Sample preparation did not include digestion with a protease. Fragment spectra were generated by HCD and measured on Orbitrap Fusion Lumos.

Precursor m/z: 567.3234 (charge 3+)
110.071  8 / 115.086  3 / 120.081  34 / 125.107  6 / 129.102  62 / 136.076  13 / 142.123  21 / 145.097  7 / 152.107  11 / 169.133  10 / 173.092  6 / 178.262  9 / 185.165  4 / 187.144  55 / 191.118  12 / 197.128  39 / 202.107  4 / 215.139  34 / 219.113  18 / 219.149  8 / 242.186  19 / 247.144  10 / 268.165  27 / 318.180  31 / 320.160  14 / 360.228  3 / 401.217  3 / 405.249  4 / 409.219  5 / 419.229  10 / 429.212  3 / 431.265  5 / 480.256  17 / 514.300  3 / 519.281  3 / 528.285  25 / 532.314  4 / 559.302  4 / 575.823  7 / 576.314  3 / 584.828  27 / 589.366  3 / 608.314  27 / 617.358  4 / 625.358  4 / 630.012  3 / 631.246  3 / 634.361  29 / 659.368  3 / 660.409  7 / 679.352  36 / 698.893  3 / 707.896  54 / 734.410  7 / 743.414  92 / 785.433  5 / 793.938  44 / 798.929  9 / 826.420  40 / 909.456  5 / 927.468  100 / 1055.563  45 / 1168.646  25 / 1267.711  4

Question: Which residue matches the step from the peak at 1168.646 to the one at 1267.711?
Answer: With a residue mass of 99.068, valine (V) matches the gap of 99.065.

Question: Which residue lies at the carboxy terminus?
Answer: Y, tyrosine.

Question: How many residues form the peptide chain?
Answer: Peptide length = 15 residues.

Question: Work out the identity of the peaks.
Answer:
mz,ion
409.219,y3 +RAY
480.256,y4 +A
608.314,y5 +Q
679.352,y6 +A
826.420,y7 +F
927.468,y8 +T
1055.563,y9 +K
528.285,y9++
1168.646,y10 +L
584.828,y10++
1267.711,y11 +V
634.361,y11++
707.896,y12++ +F
743.414,y13++ +A
793.938,y14++ +T
215.139,b2 +LT
532.314,b5 +AFV
909.456,y8-H2O
519.281,y9-H2O++
575.823,y10-H2O++
576.314,y10-NH3++
625.358,y11-H2O++
698.893,y12-H2O++
734.410,y13-H2O++
197.128,b2-H2O
268.165,b3-H2O
514.300,b5-H2O
187.144,a2
145.097,TA-CO internal
173.092,TA internal
191.118,AF-CO internal
219.113,AF internal
219.149,FV-CO internal
242.186,LK internal
247.144,FV internal
318.180,AFV internal
320.160,TAF internal
360.228,FVL internal
419.229,TAFV internal
431.265,AFVL internal
120.081,F immonium
136.076,Y immonium

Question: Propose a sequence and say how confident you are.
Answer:
1. LTAFVLKTFAQARAY (0.99)

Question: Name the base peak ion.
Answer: For m/z 927.468, the assignment is y8: the last 8 residues (TFAQARAY), charge 1+.

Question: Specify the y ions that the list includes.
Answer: y3, y4, y5, y6, y7, y8, y9, y10, y11, y12, y13 and y14.